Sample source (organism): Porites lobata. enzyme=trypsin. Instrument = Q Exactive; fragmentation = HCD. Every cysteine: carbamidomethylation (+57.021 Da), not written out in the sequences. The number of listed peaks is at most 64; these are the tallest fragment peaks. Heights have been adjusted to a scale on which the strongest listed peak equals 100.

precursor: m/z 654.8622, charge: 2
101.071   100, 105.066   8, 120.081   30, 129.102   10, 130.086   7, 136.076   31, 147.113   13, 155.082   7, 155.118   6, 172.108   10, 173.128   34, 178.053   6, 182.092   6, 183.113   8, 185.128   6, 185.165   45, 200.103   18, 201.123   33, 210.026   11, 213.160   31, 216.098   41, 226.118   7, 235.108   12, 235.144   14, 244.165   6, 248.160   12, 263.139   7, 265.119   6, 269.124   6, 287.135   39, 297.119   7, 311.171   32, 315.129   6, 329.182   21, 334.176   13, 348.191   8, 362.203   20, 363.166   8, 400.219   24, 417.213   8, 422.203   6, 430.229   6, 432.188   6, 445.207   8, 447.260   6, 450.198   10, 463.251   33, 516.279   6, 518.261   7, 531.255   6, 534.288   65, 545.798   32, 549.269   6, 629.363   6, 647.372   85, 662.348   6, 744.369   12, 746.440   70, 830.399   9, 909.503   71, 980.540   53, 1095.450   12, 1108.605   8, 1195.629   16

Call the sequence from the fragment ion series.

From precursor m/z 654.8622 and charge 2+, the neutral mass comes to 1307.710 Da.

Take water plus a proton (19.018) as the start and read the y series from the C-terminus:
y1 147.113: +128.095 = K
y2 248.160: +101.047 = T
y3 362.203: +114.043 = N
y4 463.251: +101.048 = T
y5 534.288: +71.037 = A
y6 647.372: +113.084 = L/I
y7 746.440: +99.068 = V
y8 909.503: +163.063 = Y
y9 980.540: +71.037 = A
y10 1108.605: +128.065 = Q
y11 1195.629: +87.024 = S
Final y -> MH+: 113.09 = L/I

Here is the b series, read from the N-terminus and starting from a proton (1.007):
b2 201.123: +200.116 = a gap, perhaps L/I + S, or T + V
b3 329.182: +128.059 = Q
b4 400.219: +71.037 = A
b6 662.348: +262.129 = a gap, perhaps V + Y

Spectrum assigned to ISQAYVIATNTK (calc. 1307.709 Da). The masses do not tell L from I, so that choice is not read from the ladders.

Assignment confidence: 99%
Fragment ions: imm Q = 101.071, y6 = 647.372, y8 = 909.503, y7 = 746.440, y5 = 534.288, y9 = 980.540, internal VI-CO = 185.165, internal SQ = 216.098, internal SQA = 287.135, a2 = 173.128, y4 = 463.251, b2 = 201.123, y10-H2O^2 = 545.798, b3-H2O = 311.171, imm Y = 136.076, internal VI = 213.160, b4 = 400.219, b3 = 329.182, y3 = 362.203, internal QA = 200.103, y11 = 1195.629, internal YV-CO = 235.144, y1 = 147.113, internal AYV = 334.176, internal AY = 235.108, y2 = 248.160, y1-H2O = 129.102, internal SQAY = 450.198, internal QA-CO = 172.108, b2-H2O = 183.113, y10 = 1108.605, internal QAY = 363.166, y1-NH3 = 130.086, internal YV = 263.139, b6 = 662.348, y5-H2O = 516.279, internal IA = 185.128, internal SQA-H2O = 269.124, y6-H2O = 629.363, internal AYVI = 447.260